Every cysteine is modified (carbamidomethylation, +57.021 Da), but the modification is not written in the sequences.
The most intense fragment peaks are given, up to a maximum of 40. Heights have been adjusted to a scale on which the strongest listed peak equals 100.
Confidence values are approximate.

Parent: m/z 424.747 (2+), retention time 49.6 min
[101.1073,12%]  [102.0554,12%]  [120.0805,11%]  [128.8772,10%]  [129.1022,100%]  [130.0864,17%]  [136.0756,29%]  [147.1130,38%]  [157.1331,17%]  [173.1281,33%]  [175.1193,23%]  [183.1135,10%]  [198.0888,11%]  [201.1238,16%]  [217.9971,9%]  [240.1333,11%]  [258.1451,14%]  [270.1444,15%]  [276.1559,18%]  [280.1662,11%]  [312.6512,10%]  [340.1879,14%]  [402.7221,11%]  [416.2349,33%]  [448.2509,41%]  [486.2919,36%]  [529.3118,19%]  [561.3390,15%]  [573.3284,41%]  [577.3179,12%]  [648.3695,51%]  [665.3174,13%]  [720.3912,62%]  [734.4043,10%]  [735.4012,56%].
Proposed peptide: KFSPLEK, probability 98%
Molecular formula: C40H65N9O11
Calculated monoisotopic mass: 847.4804 Da
Intensity explained: 44%
Cleavages seen: 4 of 6
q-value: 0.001
Protein: Cysteine--tRNA ligase (YNL247W, P53852)
Protein's organism: Saccharomyces cerevisiae
Precursor neutral mass: 847.479 Da
Fragment annotation:
mz,ion
147.1130,y1
276.1559,y2
486.2919,y4
720.3912,y6
129.1022,y1-18
130.0864,y1-17
258.1451,y2-18
101.1073,a1
416.2349,prec-17^2+
340.1879,int. PLE
102.0554,Imm-E
120.0805,Imm-F

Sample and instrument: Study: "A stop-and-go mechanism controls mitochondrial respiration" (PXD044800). Sampled organism(s): Saccharomyces cerevisiae. Mitochondria solubilised in digitonin for blue-native PAGE slices, or in Laemmli buffer for SDS-PAGE sections; in-gel tryptic digestion; nano-LC C18 reversed phase; Orbitrap Exploris 480, positive mode, data-dependent HCD MS/MS, label-free. Sample conditions: material: mitochondria. The proteins were cleaved with trypsin. The spectra were recorded on Orbitrap Exploris 480.